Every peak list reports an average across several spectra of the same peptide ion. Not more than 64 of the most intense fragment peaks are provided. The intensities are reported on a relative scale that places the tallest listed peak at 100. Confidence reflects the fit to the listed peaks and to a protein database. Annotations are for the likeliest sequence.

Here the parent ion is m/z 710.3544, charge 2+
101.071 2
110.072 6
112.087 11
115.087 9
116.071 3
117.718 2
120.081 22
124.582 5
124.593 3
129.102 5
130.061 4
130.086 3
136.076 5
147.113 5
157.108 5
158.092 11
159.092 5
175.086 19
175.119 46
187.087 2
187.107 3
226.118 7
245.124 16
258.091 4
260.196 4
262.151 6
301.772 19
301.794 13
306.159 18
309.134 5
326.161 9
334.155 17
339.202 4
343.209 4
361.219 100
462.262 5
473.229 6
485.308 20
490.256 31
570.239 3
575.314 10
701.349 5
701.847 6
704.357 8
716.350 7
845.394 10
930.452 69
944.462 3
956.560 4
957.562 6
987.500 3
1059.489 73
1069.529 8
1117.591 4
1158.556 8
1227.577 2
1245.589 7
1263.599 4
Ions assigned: 175.119: y1, 262.151: y2, 361.219: y3, 575.314: y5, 704.357: y6, 930.452: y8, 334.155: b2, 490.256: b3, 716.350: b5, 845.394: b6, 944.462: b7, 1059.489: b8, 1158.556: b9, 1245.589: b10, 157.108: y1-H2O, 158.092: y1-NH3, 245.124: y2-NH3, 343.209: y3-H2O, 1069.529: y9-NH3, 473.229: b3-NH3, 1227.577: b10-H2O, 306.159: a2, 462.262: a3, 701.349: p-H2O^2, 701.847: p-NH3^2, 187.107: internal VS, 570.239: internal PEEVD, 112.087: immonium R-NH3, 120.081: immonium F, 159.092: immonium W
Peptide: FWRPEEVDVSR
Est. probability: 99%
Modifications: none | Theoretical neutral mass: 1418.6943 Da | Matched intensity: 74% | Organism: Escherichia coli

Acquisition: The sample was sourced from Escherichia coli. Fragmentation: HCD.